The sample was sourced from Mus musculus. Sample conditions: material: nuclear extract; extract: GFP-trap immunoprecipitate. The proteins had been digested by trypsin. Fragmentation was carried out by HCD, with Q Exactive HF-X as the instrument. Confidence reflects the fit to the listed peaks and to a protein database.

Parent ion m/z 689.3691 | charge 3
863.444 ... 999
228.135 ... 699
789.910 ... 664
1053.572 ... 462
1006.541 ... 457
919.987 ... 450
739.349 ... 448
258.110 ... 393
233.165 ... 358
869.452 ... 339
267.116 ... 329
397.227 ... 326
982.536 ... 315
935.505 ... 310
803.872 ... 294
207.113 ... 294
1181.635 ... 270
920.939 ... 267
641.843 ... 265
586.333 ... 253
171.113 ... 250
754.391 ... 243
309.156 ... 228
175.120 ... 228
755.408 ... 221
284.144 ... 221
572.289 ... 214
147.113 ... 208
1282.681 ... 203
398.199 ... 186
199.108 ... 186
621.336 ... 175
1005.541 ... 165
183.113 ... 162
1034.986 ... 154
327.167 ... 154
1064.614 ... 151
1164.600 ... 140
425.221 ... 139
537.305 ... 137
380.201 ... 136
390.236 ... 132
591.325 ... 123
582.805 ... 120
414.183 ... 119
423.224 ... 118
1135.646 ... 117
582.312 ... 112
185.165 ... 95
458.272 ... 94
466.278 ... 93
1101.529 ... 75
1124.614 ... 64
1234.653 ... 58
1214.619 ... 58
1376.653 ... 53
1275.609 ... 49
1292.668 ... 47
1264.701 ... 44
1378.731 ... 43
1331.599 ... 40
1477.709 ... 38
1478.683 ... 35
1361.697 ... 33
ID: AGVLFAEDQAKDLLEKYR
Confidence in the match: near certain, 99%
Next best: none found
Modifications: none | Elemental formula: C93H148N24O29 | Error: +0.5 ppm | Share of listed intensity explained: 27% | Bonds covered: 9 of 17 | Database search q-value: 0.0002 | Organism: Mus musculus
Assignments: 175.120 y1+, 466.278 y3+, 1064.614 y8+, 1135.646 y9+, 1378.731 y11+, 754.391 y12++, 789.910 y13++, 863.444 y14++, 919.987 y15++, 228.135 b3+, 1361.697 y11-NH3+